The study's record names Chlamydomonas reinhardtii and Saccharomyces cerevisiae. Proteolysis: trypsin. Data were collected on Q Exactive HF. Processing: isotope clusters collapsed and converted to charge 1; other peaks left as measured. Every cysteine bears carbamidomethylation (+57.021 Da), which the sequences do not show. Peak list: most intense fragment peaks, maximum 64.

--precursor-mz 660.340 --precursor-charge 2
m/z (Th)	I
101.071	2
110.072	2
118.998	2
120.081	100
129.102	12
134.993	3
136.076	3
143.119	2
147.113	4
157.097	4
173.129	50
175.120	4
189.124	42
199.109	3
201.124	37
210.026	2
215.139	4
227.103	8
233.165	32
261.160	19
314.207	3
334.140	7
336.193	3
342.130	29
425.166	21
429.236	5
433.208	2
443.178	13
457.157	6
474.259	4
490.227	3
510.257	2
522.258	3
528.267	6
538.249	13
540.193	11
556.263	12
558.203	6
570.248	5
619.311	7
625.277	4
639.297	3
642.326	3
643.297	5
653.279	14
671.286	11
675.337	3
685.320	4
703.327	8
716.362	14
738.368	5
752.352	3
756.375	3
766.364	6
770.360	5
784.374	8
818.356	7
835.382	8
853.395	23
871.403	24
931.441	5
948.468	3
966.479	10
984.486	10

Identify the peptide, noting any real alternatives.
* TVIDPEDTIFIG - secure, 99%

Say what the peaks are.
120.081 → imm(F)
173.129 → a2
189.124 → y2
199.109 → int PE-CO
201.124 → b2
215.139 → int TI
227.103 → int PE
233.165 → int IF-CO
261.160 → int IF
314.207 → b3
336.193 → y3
342.130 → int DPE
429.236 → b4
443.178 → int PEDT
457.157 → int DPED
556.263 → int PEDTI
703.327 → int PEDTIF
752.352 → b7-H2O
770.360 → b7
853.395 → b8-H2O
871.403 → b8
966.479 → b9-H2O
984.486 → b9